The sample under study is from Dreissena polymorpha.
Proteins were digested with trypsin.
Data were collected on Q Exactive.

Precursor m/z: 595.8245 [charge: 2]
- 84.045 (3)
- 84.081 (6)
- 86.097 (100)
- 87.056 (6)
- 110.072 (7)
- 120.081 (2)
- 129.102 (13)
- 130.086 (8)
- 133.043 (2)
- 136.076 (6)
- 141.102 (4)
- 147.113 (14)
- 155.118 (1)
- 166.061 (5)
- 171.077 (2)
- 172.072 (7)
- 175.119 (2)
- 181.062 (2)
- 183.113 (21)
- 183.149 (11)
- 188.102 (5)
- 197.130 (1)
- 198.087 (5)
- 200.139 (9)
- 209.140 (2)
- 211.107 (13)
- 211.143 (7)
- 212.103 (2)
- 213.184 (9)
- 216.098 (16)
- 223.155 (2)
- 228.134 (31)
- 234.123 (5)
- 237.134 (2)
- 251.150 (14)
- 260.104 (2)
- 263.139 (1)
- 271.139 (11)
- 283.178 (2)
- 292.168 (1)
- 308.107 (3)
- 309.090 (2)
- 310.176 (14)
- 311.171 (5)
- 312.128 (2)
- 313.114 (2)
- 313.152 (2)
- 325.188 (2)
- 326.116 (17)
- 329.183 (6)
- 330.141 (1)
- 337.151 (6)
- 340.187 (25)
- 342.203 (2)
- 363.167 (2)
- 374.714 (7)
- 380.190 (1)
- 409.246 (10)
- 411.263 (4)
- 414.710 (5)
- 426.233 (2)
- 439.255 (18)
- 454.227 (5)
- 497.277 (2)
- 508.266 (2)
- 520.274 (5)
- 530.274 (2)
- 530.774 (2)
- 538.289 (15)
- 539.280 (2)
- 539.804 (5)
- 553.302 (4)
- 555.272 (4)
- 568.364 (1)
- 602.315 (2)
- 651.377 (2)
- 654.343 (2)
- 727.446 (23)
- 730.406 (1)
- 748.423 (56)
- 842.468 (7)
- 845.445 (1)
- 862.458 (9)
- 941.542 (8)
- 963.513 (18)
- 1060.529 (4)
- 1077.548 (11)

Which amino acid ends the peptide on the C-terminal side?
K, lysine.

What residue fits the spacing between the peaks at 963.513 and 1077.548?
The gap amounts to 114.035; the matching residue is asparagine (N) at residue mass 114.043.

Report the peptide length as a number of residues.
10 residues long.

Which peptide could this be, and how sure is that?
INTNPIEVYK
Estimated confidence: 0.99

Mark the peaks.
imm(E-H2O) at 84.045; imm(K-NH3) at 84.081; imm(L/I) at 86.097; imm(N) at 87.056; y1-H2O at 129.102; y1-NH3 at 130.086; imm(Y) at 136.076; y1 at 147.113; int. PI-CO at 183.149; int. NT-CO at 188.102; int. NT-H2O at 198.087; a2 at 200.139; b2-NH3 at 211.107; int. PI at 211.143; int. NP at 212.103; int. NT at 216.098; b2 at 228.134; int. VY at 263.139; y2 at 310.176; b3-H2O at 311.171; int. NTN-H2O at 312.128; int. TNP at 313.152; int. NPI at 325.188; b3 at 329.183; int. NTN at 330.141; int. PIE at 340.187; int. IEV at 342.203; y6 2+ at 374.714; y3 at 409.246; int. TNPI at 426.233; int. PIEV at 439.255; int. NPIE at 454.227; y4-H2O at 520.274; y9-H2O 2+ at 530.274; y9-NH3 2+ at 530.774; y4 at 538.289; y9 2+ at 539.280; int. PIEVY at 602.315; y5 at 651.377; y6-H2O at 730.406; y6 at 748.423; y7-NH3 at 845.445; y7 at 862.458; y8 at 963.513; y9-NH3 at 1060.529; y9 at 1077.548